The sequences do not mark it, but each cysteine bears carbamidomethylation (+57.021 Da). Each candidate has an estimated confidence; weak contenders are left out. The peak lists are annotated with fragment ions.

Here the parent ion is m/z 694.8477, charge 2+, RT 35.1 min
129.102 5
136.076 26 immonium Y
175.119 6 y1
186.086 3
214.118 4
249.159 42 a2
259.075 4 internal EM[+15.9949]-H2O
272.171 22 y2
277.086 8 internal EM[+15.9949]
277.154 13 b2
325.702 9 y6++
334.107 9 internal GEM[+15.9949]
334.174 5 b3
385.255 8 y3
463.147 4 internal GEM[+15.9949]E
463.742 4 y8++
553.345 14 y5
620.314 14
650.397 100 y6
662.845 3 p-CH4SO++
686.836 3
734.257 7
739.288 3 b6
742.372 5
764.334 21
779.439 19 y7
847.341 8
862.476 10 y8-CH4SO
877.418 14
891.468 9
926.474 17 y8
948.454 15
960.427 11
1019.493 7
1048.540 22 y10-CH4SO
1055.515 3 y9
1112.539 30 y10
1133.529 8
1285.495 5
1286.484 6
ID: YLGEM[+15.9949]EPPALPR, 99%
PTMs: oxidation on M5
Precursor mass error: +0.2 ppm
Bonds covered: 9 of 11
Protein match: Telomere length regulation protein TEL2 homolog (TELO2, Q9Y4R8)
Location: 38-49
Protein's organism: Homo sapiens

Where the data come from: The sample analysed here came from Homo sapiens. Protease used: trypsin. Tandem mass spectra were obtained by HCD.